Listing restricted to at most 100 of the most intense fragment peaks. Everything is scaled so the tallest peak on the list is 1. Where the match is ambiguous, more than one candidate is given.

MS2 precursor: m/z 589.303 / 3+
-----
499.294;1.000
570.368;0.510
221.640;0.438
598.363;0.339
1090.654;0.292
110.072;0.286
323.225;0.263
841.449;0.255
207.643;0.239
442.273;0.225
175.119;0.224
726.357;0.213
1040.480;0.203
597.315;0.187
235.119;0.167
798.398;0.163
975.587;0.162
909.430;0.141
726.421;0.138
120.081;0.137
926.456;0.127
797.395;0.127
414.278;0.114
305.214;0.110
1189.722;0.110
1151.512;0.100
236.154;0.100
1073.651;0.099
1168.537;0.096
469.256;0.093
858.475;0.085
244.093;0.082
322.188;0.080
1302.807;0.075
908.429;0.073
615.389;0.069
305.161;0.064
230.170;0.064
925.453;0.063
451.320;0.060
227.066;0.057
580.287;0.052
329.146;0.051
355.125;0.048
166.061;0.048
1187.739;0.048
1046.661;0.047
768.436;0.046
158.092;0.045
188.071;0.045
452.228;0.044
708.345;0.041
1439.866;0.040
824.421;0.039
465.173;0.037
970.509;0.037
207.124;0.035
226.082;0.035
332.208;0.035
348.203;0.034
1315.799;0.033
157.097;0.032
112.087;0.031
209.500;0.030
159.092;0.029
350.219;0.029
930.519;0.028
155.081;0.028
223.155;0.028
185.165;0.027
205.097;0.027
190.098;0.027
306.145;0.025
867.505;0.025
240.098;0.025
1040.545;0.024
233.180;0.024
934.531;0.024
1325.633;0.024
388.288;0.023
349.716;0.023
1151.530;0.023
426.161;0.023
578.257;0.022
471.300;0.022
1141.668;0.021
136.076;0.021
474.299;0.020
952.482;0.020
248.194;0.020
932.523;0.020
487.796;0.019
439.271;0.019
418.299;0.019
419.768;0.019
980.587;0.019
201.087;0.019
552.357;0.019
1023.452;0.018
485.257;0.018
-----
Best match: [TMTpro]-HGVQDQAEQFFR (high)
Modified residues: a TMTpro tag on the N-terminus; Chemical formula: C72[13C]7H117N21[15N]2O23; Calculated mass: 1764.8868 Da; Backbone bonds with an ion: 11 of 11; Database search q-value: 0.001; Neutral mass: 1764.887 Da; Cleavage: one end was not made by the enzyme; Order taken from the database: none
Ions assigned: 175.119 is y1, 322.188 is y2, 469.256 is y3, 597.315 is y4, 726.357 is y5, 797.395 is y6, 925.453 is y7, 1040.480 is y8, 1168.537 is y9, 442.273 is b1, 221.640 is b1++, 499.294 is b2, 598.363 is b3, 726.421 is b4, 841.449 is b5, 485.257 is b6++, 1040.545 is b7, 158.092 is y1-NH3, 305.161 is y2-NH3, 452.228 is y3-NH3, 580.287 is y4-NH3, 708.345 is y5-H2O, 908.429 is y7-NH3, 1023.452 is y8-NH3, 1151.512 is y9-NH3, 824.421 is b5-NH3, 952.482 is b6-NH3, 414.278 is a1, 471.300 is a2, 570.368 is a3, 157.097 is internal GV, 201.087 is internal AE, 244.093 is internal QD, 329.146 is internal QAE, 110.072 is immonium H, 112.087 is immonium R-NH3, 120.081 is immonium F, 305.214 is cleaved tag

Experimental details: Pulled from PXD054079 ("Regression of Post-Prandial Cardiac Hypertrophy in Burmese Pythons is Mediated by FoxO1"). The material is from Python bivittatus. Sample details: material: heart ventricle tissue; mixed: pooled feeding timepoints (TMT multiplex). Enzyme: trypsin. Acquired on Q Exactive HF-X. Multiply charged fragments may be listed at their singly charged m/z, since the data were charge-deconvoluted.